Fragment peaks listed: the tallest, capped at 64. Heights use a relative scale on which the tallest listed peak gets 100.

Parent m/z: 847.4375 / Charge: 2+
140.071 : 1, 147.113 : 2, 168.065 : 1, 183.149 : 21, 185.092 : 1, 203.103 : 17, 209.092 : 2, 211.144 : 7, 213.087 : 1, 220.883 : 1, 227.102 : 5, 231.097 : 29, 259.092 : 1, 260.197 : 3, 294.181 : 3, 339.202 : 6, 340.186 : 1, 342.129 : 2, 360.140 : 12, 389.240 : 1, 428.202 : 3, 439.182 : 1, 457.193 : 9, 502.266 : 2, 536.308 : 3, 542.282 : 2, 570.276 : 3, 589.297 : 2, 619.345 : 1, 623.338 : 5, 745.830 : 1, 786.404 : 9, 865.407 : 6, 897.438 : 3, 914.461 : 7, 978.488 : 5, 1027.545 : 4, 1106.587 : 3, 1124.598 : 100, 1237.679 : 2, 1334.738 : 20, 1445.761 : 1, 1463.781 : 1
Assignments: 147.11: y1, 183.15: internal-PI-CO, 203.10: a2, 209.09: internal-EP-H2O, 211.14: internal-PI, 213.09: b2-H2O, 227.10: internal-EP, 231.10: b2, 259.09: internal-EE, 260.20: y2, 339.20: internal-PLQ, 340.19: internal-EPI, 342.13: b3-H2O, 360.14: b3, 389.24: y3, 439.18: b4-H2O, 457.19: b4, 502.27: internal-PLQY, 536.31: y4, 542.28: a5, 570.28: b5, 589.30: internal-PLQYS, 619.35: y10^2, 623.34: y5, 786.40: y6, 897.44: y7-NH3, 914.46: y7, 1027.55: y8, 1106.59: y9-H2O, 1124.60: y9, 1237.68: y10, 1334.74: y11, 1445.76: y12-H2O, 1463.78: y12
Sequence: TEEPIPLQYSFELK (firm, 99%)
Modifications: none
Mass error: -0.4 ppm
Bonds covered: 12 of 13
Protein match: Uncharacterized protein (NCAV_1181, A0A2K5ARR9)
Residues: 204-217
Neutral mass: 1692.860 Da

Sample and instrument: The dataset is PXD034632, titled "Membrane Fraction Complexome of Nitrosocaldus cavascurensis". The sample was taken from Candidatus Nitrosocaldus cavascurensis. The sample: material: cell membrane fraction; medium: freshwater medium with 1 mM ammonium chloride and 1 mM pyruvate; setting: bioreactor batch culture at 68 °C, pH 7.0; extract: n-dodecyl-beta-D-maltoside solubilized membrane proteins, blue-native PAGE gel bands. Enzyme used for proteolysis: trypsin. The instrument used was Q Exactive HF. Charge deconvolution was applied to those fragments whose charge was readable.